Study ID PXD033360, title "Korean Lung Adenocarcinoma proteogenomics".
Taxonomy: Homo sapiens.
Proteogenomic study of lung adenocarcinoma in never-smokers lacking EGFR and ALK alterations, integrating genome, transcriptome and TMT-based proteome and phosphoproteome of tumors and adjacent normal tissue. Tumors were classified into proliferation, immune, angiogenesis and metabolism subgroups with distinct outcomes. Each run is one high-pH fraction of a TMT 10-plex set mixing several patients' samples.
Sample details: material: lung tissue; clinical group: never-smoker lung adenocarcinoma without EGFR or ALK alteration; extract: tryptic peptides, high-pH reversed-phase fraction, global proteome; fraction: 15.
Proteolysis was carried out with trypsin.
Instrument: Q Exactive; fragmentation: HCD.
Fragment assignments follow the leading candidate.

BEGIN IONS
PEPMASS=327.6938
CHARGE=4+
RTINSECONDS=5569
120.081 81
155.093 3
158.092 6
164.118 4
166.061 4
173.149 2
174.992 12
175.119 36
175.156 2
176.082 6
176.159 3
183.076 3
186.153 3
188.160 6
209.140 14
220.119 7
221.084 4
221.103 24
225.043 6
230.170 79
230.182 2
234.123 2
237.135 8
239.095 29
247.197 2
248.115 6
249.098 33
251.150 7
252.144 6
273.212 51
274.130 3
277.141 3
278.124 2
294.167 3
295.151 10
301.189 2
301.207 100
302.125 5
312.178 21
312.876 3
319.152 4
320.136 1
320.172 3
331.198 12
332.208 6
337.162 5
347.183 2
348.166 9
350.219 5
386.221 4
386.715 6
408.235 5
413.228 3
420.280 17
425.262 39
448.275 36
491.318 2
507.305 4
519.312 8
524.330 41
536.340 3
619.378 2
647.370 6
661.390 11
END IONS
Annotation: 175.119 -> y1 +R, 312.178 -> y2 +H, 425.262 -> y3 +L, 524.330 -> y4 +V, 661.390 -> y5 +H, 331.198 -> y5(2+), 301.207 -> b1 +(+229.16)-A, 448.275 -> b2 +F, 519.312 -> b3 +A, 647.370 -> b4 +Q, 158.092 -> y1-NH3, 294.167 -> y2-H2O, 295.151 -> y2-NH3, 408.235 -> y3-NH3, 507.305 -> y4-NH3, 386.715 -> y6-NH3(2+), 273.212 -> a1, 420.280 -> a2, 491.318 -> a3, 619.378 -> a4, 209.140 -> int(HV-CO), 237.135 -> int(HV), 251.150 -> int(LH), 337.162 -> int(AQH), 350.219 -> int(HVL), 120.081 -> immonium F, 230.170 -> whole tag
Best match: (+229.16)-AFAQHVLHR, 0.99
Modified residues: a TMT 6/10/11-plex tag on the N-terminus | Chemical formula: C57[13C]4H95N18[15N]O13 | Monoisotopic mass: 1306.7461 Da | Precursor error: -0.0 ppm | Explained intensity: 74% | Protein's organism: Homo sapiens | Measured neutral mass: 1306.746 Da | Order taken from the database: none